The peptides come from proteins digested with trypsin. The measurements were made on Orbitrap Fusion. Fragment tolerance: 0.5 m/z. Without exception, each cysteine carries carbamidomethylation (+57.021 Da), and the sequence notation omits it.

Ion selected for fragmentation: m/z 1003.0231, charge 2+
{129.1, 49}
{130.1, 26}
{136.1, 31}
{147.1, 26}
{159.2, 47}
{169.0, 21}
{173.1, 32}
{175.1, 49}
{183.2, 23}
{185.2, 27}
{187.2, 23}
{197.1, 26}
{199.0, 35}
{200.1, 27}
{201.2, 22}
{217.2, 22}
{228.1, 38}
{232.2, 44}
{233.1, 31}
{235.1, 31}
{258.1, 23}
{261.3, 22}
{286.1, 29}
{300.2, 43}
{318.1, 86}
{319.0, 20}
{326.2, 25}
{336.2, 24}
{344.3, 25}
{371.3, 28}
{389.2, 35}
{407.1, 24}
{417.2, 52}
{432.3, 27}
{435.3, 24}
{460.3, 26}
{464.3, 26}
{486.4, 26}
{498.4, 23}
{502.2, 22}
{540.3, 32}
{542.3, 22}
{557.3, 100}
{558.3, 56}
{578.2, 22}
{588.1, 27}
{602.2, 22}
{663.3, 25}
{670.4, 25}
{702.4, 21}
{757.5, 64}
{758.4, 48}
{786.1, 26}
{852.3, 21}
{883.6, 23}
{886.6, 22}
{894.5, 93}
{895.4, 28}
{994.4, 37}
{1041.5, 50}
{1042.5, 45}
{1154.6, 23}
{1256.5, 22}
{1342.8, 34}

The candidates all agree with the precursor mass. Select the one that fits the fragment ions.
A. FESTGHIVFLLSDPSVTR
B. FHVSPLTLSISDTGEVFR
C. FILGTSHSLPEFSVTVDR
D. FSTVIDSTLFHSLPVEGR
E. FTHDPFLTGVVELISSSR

Option D. Matching b and y ions: 1 for A, 3 for B, 4 for C, 16 for D and 2 for E.

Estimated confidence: 0.99
Annotation: y5 = 557.3, y8 = 894.5, b3-H2O = 318.1, y7 = 757.5, b4-H2O = 417.2, y9 = 1041.5, y1 = 175.1, y2 = 232.2, prec-H2O++ = 994.4, y12 = 1342.8, y5-NH3 = 540.3, b2 = 235.1, y8 13C = 895.4, y14++ = 786.1, y4 = 460.3, b6 = 663.3, y6 = 670.4, y3-NH3 = 344.3, a4 = 407.1, b3 = 336.2, b4 = 435.3, y10 = 1154.6, b2-H2O = 217.2